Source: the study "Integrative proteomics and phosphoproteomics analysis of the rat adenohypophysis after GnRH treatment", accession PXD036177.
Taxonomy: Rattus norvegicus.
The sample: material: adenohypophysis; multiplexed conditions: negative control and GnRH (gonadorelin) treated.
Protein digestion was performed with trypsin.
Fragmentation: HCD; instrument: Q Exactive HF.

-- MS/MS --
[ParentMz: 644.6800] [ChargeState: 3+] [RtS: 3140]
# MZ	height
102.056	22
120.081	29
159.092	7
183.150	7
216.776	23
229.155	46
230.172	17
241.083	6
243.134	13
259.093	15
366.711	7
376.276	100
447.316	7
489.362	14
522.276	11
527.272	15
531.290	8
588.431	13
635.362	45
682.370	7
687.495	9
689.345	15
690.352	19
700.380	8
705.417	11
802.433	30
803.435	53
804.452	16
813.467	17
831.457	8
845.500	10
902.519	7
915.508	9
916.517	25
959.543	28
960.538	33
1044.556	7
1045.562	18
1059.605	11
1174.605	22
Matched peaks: 102.056 = imm E | 120.081 = imm F | 230.172 = tag ion | 376.276 = y1 | 522.276 = b2 | 527.272 = y2 | 635.362 = b3 | 845.500 = b5 | 902.519 = b6 | 959.543 = b7 | 960.538 = b7 iso1
Possible peptides:
1. (+229.16)-EYLPIGGLADFC(+47.98)K(+229.16) | good, 90%
Modifications: a TMT 6/10/11-plex tag on the N-terminus, trioxidation on C12 and a TMT 6/10/11-plex tag on K13 | Theoretical neutral mass: 1931.0116 Da | Explained intensity: 41% | Cleavages seen: 7 of 12 | Measured neutral mass: 1931.018 Da | Order not shown by the fragments: E1-Y2, P4-I5, L8-F11